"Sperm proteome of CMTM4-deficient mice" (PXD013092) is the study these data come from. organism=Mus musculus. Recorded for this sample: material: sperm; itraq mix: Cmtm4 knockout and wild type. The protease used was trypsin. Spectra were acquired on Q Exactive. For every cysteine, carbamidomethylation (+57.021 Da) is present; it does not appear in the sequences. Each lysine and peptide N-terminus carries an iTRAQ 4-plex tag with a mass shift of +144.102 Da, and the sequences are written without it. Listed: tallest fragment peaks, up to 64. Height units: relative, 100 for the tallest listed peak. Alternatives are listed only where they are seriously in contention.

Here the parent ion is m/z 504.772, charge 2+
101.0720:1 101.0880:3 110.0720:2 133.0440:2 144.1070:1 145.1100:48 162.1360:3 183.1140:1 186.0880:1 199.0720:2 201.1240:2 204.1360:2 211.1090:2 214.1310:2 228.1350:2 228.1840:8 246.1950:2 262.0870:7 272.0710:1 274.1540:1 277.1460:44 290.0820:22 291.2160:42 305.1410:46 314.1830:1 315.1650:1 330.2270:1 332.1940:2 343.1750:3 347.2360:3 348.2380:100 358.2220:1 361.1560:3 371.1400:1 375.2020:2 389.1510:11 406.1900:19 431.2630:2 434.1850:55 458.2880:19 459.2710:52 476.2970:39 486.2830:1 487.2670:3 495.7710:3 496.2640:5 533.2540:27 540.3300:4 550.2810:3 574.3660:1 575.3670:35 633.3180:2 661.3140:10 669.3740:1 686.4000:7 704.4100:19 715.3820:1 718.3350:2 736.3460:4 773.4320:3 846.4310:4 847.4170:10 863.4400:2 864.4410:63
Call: CEGIGGK, fairly confident, 90%
Mods: only the fixed ones
Chemical formula: C36[13C]6H73N11[15N]2O13S
Bonds covered: 4 of 6
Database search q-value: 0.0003
Protein: DnaJ homolog subfamily A member 4 (Dnaja4, Q9JMC3)
Neutral mass: 1007.529 Da
Residues the ladder does not order: G3-G5
Ion assignments: y1 (291.2160), y2 (348.2380), y5 (575.3670), y6 (704.4100), b1 (305.1410), b2 (434.1850), b5 (661.3140), b6 (718.3350), y2-H2O (330.2270), y6-H2O (686.4000), a1 (277.1460), a2 (406.1900), a5 (633.3180), prec-H2O++ (495.7710), prec-NH3++ (496.2640), internal GIG (228.1350), immonium C(cam) (133.0440), cleaved tag (145.1100)